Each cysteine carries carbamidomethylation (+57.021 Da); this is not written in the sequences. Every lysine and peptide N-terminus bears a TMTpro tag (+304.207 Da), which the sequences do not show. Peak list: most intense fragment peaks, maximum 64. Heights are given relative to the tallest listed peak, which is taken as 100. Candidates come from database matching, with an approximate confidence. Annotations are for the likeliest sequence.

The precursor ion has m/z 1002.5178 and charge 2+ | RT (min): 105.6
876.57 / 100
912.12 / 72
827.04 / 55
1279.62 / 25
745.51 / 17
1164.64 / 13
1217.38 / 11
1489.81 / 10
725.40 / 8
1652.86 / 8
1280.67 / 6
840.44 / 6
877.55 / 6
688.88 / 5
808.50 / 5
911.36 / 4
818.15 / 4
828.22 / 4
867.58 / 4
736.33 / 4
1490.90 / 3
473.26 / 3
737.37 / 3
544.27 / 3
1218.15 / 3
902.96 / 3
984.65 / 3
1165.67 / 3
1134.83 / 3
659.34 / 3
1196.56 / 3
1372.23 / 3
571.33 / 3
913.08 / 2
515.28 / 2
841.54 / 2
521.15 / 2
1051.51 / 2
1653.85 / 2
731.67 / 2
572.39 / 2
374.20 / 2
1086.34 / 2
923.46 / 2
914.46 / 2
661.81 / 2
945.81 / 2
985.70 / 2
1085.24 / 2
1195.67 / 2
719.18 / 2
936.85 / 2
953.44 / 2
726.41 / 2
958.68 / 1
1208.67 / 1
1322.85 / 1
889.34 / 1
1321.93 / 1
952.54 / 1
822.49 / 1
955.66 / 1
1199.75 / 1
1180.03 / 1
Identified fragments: y4 515.28 | y6 725.40 | y6 isotope 726.41 | b5 808.50 | y7 840.44 | y7 isotope 841.54 | b6 923.46 | b7 1051.51 | b8 1164.64 | b8 isotope 1165.67 | y10 1196.56 | b9 1279.62 | b9 isotope 1280.67 | b11 1489.81 | b11 isotope 1490.90 | b12 1652.86 | b12 isotope 1653.85
Match: DGFLADQLDPIYVAY
Certainty: confident, 99%
Modified residues: only the fixed ones
Share of listed intensity explained: 22%
Bond coverage: 7 of 14
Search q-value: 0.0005
Observed mass: 2003.021 Da
Residues the ladder does not order: D1-A5, P10-I11, V13-Y15

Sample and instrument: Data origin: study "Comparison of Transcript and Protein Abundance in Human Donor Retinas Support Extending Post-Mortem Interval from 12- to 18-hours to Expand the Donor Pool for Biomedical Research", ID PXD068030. The sample was obtained from Homo sapiens. The sample: material: retina (macular punch inferior to fovea); mixed in multiplex: post-mortem interval 12 h and 18 h, 7 donors; fraction: high pH fraction 22% acetonitrile. Peptides were generated by digestion with trypsin. Spectra were recorded on Orbitrap Eclipse using CID fragmentation. The fragment scans are low resolution (about ±0.5 m/z).